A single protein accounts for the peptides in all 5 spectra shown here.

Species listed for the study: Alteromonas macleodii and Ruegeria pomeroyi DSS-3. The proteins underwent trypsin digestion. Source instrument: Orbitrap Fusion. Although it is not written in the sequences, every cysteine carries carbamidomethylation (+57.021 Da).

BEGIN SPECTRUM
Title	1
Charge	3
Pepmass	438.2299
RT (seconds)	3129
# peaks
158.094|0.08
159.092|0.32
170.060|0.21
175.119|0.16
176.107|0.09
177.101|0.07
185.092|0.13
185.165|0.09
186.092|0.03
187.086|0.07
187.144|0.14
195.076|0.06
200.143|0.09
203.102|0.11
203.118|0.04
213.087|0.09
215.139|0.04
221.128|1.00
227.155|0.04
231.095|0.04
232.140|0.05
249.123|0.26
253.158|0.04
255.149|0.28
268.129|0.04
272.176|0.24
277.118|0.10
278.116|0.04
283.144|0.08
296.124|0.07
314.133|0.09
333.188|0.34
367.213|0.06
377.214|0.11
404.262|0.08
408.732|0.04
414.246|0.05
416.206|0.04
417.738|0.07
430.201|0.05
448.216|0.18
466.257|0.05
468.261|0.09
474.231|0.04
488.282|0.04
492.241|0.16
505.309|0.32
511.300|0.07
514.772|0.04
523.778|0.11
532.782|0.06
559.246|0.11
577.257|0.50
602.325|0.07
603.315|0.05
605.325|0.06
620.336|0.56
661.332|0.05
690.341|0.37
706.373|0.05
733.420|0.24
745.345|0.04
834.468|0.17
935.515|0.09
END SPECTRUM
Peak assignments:
- y3 +TRK, 404.262
- y4 +T, 505.309
- y4 2+, 253.158
- y5 +D, 620.336
- y6 +L, 733.420
- y6 2+, 367.213
- y7 +T, 834.468
- y7 2+, 417.738
- y8 +T, 935.515
- y8 2+, 468.261
- y9 2+ +E, 532.782
- b2 +TF, 249.123
- y4-NH3, 488.282
- y5-H2O, 602.325
- y5-NH3, 603.315
- y7-H2O 2+, 408.732
- y9-H2O 2+, 523.778
- a2, 221.128
- DTTR internal, 474.231
Possible peptides: {"TFETTLDTTRK": "near certain"}
Further peaks fit a co-eluting peptide: WLEDTGR, charge 2, m/z 438.71; its peaks: y1 175.119, y2 232.140, y3 333.188, y4 448.216, y5 577.257, y6 690.341

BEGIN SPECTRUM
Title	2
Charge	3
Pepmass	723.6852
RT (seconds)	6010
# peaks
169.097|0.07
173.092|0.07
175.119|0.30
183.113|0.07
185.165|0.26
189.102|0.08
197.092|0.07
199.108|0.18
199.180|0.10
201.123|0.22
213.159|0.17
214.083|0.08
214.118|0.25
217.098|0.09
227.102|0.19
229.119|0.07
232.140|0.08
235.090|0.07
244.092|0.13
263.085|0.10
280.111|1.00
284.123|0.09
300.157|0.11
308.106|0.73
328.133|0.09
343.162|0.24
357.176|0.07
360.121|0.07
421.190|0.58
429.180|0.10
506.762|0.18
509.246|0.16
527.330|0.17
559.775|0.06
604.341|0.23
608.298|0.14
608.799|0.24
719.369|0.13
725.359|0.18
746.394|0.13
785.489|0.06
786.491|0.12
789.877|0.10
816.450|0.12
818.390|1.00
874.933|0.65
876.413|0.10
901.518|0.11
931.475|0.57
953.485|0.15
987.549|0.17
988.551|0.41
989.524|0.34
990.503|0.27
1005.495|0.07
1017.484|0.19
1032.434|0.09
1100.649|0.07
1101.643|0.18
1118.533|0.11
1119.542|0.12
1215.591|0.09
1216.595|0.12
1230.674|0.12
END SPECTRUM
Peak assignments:
- y1 +R, 175.119
- y6, 604.341
- y7 +D, 719.369
- y10 2+ +RQD, 559.775
- y13 2+ +SLM, 725.359
- y14 2+ +E, 789.877
- y15 2+ +G, 818.390
- y16 2+ +I, 874.933
- y17 2+ +L, 931.475
- b2 +CF, 308.106
- b3 +L, 421.190
- a2, 280.111
- AT internal, 173.092
- SL-H2O internal, 183.113
- SL internal, 201.123
- QD internal, 244.092
- IGE internal, 300.157
Possible peptides: {"CFLIGESLMRQDDVTGATR": "near certain"}

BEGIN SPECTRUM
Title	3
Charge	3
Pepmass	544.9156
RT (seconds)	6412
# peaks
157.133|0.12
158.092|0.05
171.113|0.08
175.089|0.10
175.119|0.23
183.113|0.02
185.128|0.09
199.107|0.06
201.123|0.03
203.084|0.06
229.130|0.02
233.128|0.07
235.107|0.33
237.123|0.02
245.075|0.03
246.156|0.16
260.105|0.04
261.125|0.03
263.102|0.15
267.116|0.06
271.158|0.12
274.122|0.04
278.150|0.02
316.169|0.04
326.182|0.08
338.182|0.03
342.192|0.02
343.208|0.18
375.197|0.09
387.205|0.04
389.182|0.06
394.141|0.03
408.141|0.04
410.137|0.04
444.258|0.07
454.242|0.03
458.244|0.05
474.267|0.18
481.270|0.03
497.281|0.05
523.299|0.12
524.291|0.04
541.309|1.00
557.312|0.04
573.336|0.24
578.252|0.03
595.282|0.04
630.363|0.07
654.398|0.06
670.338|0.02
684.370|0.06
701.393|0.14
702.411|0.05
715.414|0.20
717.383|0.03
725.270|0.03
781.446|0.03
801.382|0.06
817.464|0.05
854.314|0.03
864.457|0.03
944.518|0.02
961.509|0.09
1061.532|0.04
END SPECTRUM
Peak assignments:
- y1 +R, 175.119
- y2 +A, 246.156
- y3 +E, 375.197
- y4 +V, 474.267
- y5 +V, 573.336
- y6 +Q, 701.393
- y7 +Y, 864.457
- y8 +P, 961.509
- b2 +DF, 263.102
- b3 +M, 394.141
- y1-NH3, 158.092
- y2-NH3, 229.130
- y6-NH3, 684.370
- y6-H2O 2+, 342.192
- a2, 235.107
- PYQ internal, 389.182
- MYD internal, 410.137
Possible peptides: {"DFMYDPYQVVEAR": "near certain"}

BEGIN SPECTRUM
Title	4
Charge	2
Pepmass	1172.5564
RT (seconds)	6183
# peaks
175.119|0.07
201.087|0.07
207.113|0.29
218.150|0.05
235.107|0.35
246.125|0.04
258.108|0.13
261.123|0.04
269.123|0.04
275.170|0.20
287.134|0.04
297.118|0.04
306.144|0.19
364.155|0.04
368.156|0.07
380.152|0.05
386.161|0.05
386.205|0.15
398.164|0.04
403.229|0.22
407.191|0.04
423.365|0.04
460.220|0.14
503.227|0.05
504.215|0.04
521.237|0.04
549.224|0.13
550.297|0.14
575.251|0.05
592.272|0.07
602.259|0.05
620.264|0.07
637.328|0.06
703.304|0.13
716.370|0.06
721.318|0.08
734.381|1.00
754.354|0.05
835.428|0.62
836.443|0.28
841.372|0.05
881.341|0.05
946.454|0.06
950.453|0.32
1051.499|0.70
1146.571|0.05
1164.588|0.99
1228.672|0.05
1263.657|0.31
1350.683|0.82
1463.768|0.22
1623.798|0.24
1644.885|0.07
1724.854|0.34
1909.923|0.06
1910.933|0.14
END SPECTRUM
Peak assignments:
- y2 +AK, 218.150
- y3 +G, 275.170
- y4 +Q, 403.229
- y5 +F, 550.297
- y6 +S, 637.328
- y7 +P, 734.381
- y8 +T, 835.428
- y9 +D, 950.453
- y10 +T, 1051.499
- y11 +L, 1164.588
- y12 +V, 1263.657
- y13 +S, 1350.683
- y14 +L, 1463.768
- y15 +C, 1623.798
- y16 +T, 1724.854
- y19 +GGA, 1909.923
- b2 +AY, 235.107
- b3 +A, 306.144
- b6 +EGG, 549.224
- b7 +A, 620.264
- b8 +T, 721.318
- b9 +C, 881.341
- y4-NH3, 386.205
- y7-H2O, 716.370
- y11-H2O, 1146.571
- y19-H2O 2+, 946.454
- b7-H2O, 602.259
- b8-H2O, 703.304
- a2, 207.113
- a6, 521.237
- a7, 592.272
- AE internal, 201.087
- AEG internal, 258.108
- GGAT internal, 287.134
- CLSV internal, 460.220
Possible peptides: {"AYAEGGATCLSVLTDTPSFQGAK": "near certain"}

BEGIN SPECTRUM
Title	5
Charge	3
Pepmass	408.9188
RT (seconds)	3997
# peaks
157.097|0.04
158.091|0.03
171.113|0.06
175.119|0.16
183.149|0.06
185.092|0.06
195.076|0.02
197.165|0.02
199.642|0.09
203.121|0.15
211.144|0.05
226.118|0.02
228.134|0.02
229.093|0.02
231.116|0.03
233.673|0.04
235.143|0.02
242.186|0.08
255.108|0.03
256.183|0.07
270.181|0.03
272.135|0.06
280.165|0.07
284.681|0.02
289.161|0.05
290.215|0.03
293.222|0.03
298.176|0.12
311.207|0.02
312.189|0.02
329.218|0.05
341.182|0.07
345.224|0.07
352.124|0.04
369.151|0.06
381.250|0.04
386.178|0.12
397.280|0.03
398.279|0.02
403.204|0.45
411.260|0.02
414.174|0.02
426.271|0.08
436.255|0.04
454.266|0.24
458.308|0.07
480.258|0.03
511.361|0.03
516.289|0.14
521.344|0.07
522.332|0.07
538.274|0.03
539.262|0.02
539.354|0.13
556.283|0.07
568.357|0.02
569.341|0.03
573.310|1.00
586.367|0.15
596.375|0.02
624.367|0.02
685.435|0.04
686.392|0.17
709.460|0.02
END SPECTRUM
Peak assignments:
- y1 +R, 175.119
- y2 +N, 289.161
- y3 +N, 403.204
- y4 +I, 516.289
- y5 +G, 573.310
- y6 +I, 686.392
- b2 +LK, 242.186
- b3 +S, 329.218
- b4 +P, 426.271
- b5 +L, 539.354
- b5 2+, 270.181
- b7 +IG, 709.460
- y1-NH3, 158.091
- y2-NH3, 272.135
- y3-NH3, 386.178
- y5-NH3, 556.283
- b3-H2O, 311.207
- b3-NH3, 312.189
- b5-H2O, 521.344
- b5-NH3, 522.332
- a4, 398.279
- a5, 511.361
- SP-CO internal, 157.097
- IG internal, 171.113
- PL-CO internal, 183.149
- SP internal, 185.092
- PL internal, 211.144
- IN internal, 228.134
- NN internal, 229.093
- SPL-H2O internal, 280.165
- SPL internal, 298.176
- PLIG internal, 381.250
- LIGI internal, 397.280
- SPLI internal, 411.260
Possible peptides: {"LKSPLIGINNR": "near certain"}

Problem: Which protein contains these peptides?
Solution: Indole-3-glycerol phosphate synthase (trpC, Q5LRH7, Ruegeria pomeroyi).

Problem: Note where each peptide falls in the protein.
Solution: AYAEGGATCLSVLTDTPSFQGAK (82-104), DFMYDPYQVVEAR (122-134), LKSPLIGINNR (183-193), TFETTLDTTRK (197-207), CFLIGESLMRQDDVTGATR (240-258).

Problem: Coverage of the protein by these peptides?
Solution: 77 of 270 residues; coverage 29%.